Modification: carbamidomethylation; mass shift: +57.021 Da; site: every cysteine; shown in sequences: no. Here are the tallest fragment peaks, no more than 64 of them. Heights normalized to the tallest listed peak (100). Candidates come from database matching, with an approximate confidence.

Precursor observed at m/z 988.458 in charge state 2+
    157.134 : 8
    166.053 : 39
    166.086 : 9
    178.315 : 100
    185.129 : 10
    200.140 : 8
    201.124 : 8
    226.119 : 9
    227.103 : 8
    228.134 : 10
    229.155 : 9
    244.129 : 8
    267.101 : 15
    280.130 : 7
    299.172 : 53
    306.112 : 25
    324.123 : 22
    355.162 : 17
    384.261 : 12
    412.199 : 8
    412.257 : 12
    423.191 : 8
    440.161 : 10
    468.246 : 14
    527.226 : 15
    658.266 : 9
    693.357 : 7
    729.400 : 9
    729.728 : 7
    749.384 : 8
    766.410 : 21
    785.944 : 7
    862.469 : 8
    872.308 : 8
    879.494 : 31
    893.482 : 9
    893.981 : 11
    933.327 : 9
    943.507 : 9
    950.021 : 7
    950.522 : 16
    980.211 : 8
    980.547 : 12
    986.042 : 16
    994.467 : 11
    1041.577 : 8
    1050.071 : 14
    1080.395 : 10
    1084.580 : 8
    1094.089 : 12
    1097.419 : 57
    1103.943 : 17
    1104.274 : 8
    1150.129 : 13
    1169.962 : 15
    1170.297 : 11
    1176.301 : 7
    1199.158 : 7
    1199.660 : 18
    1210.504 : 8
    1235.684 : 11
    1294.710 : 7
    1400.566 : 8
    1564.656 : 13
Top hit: ALNIPEQLPQWDMCNF, probability 99%
Calculated mass: 1974.8968 Da
Observed mass: 1974.901 Da
Termini: one end was not made by the enzyme
Order not shown by the fragments: A1-L2, P5-Q7, P9-Q10, W11-M13
Assigned peaks: y1 166.086; y2 280.130; y3 440.161; y6 872.308; y8 1097.419; y9 1210.504; y12 1564.656; b2 185.129; b3 299.172; b4 412.257; b7 766.410; b8 879.494; y8-NH3 1080.395; b7-NH3 749.384; b8-NH3 862.469; a2 157.134; a4 384.261; internal-PEQ 355.162; internal-PQW 412.199; internal-IPEQ 468.246; internal-PQWD 527.226; internal-PQWDM 658.266; internal-PEQLPQ 693.357

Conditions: Species: Homo sapiens. Sample details: method: Orbitrap Fusion Lumos, chymotrypsin digest, EThcD. Digestion: chymotrypsin. Spectra were acquired by HCD fragmentation.